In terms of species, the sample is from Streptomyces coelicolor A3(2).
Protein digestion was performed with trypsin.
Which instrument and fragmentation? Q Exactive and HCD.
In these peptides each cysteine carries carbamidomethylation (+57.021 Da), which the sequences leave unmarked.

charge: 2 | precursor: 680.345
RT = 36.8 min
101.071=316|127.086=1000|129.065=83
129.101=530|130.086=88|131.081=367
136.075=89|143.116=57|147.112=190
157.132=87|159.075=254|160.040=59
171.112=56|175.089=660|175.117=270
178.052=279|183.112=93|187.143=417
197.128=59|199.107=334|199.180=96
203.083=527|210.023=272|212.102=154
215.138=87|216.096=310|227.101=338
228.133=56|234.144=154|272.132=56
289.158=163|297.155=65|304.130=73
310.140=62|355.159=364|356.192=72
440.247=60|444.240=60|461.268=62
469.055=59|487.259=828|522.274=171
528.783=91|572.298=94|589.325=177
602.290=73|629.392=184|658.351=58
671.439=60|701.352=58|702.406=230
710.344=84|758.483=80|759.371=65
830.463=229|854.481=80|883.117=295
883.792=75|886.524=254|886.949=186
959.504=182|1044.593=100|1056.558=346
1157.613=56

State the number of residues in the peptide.
12 residues in total.

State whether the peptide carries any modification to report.
None to report.

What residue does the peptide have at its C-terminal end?
Lysine, i.e. K.

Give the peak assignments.
y1+ +K: 147.112
y2+ +S: 234.144
y4+ +NL: 461.268
y5+ +Q: 589.325
y6+ +I: 702.406
y7+ +Q: 830.463
y8+ +E: 959.504
y9+ +P: 1056.558
y9++: 528.783
y10+ +T: 1157.613
b2+ +AM: 203.083
b3+ +T: 304.130
y1-H2O+: 129.101
y1-NH3+: 130.086
y4-NH3+: 444.240
y5-NH3+: 572.298
a2+: 175.089
PEQ internal: 355.159
IQN internal: 356.192
PEQIQN internal: 710.344
imm Q: 101.071

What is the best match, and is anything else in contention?
AMTPEQIQNLSK (firm, 99%)

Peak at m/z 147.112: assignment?
m/z 147.112 corresponds to y1+, i.e. the last residue (K), charge 1+.

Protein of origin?
Lipoprotein oligopeptide binding protein (SCO1655, Q9RJ53), residues 261 to 272.